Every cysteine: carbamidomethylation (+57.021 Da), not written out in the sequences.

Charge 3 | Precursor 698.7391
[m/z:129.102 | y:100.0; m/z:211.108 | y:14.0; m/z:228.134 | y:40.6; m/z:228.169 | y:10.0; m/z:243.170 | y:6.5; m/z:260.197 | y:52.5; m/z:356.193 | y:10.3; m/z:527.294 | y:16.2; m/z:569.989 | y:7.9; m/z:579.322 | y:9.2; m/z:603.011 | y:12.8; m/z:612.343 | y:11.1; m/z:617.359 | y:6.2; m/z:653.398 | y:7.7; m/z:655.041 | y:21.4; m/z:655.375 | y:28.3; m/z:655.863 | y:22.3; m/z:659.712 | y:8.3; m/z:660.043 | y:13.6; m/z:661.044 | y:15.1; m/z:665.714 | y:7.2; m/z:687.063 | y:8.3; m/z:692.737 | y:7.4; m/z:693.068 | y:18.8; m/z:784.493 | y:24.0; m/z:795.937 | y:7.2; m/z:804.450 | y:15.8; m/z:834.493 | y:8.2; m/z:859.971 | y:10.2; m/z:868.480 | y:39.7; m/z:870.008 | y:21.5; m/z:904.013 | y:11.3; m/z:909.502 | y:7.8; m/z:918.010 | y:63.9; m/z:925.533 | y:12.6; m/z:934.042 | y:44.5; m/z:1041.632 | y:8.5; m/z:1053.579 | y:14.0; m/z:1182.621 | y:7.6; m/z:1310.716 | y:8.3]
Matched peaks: 260.197 = y2 +KL; 784.493 = y8; 1041.632 = y10 +EK; 834.493 = y15++; 870.008 = y16++ +A; 934.042 = y17++ +Q; 665.714 = y18+++ +Q; 228.134 = b2 +VQ; 356.193 = b3 +Q; 1053.579 = b9; 527.294 = b9++; 1182.621 = b10 +E; 1310.716 = b11 +K; 655.863 = b11++; 804.450 = b14++ +PSL; 868.480 = b16++ +GA; 918.010 = b17++ +V; 243.170 = y2-NH3; 925.533 = y17-NH3++; 211.108 = b2-NH3; 795.937 = b14-NH3++; 859.971 = b16-NH3++; 909.502 = b17-NH3++; 692.737 = precursor-H2O+++; 693.068 = precursor-NH3+++; 228.169 = internal VK
Top candidate: VQQAKQRVDEKPSLGAVKL (near certain)
Elemental formula: C91H160N28O28
Monoisotopic mass: 2093.1957 Da
Mass error: -0.1 ppm
Intensity explained: 66%
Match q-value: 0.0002
Source protein: Protein PRRC2B (PRRC2B, Q5JSZ5)
Precursor neutral mass: 2093.195 Da

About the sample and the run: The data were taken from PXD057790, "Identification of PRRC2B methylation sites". Organism(s): Homo sapiens. The sample: strain: HEK 293T; extract: chymotrypsin digest. Proteolytic enzyme: chymotrypsin. The fragmentation method was HCD, and the measurements were made on Q Exactive.